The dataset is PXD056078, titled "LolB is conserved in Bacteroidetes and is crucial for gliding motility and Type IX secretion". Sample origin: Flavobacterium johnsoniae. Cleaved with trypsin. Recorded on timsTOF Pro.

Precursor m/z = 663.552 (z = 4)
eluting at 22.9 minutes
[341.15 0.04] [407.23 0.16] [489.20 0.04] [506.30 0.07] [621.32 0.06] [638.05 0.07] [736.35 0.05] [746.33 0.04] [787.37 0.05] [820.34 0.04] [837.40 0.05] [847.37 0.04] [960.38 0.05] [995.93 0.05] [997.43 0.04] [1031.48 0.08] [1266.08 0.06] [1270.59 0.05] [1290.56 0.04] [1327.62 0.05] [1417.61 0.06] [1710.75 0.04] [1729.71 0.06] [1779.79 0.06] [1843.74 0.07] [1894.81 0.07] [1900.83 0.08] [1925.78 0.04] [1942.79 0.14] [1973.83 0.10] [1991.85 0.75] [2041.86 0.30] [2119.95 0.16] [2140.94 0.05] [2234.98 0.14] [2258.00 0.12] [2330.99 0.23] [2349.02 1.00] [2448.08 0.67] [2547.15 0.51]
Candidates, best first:
- VVNDK[Carbamidomethyl]PDFEC[Carbamidomethyl]MVEGHTDDVPYK [20%]
- [Carbamidomethyl]-VVNDKPDFEC[Carbamidomethyl]MVEGHTDDVPYK [10%]
- something else [70%]
Measured neutral mass: 2650.179 Da
Explained peaks under the best match: 407.23: y3; 506.30: y4; 621.32: y5; 736.35: y6; 746.33: b12++; 837.40: y7; 1031.48: y9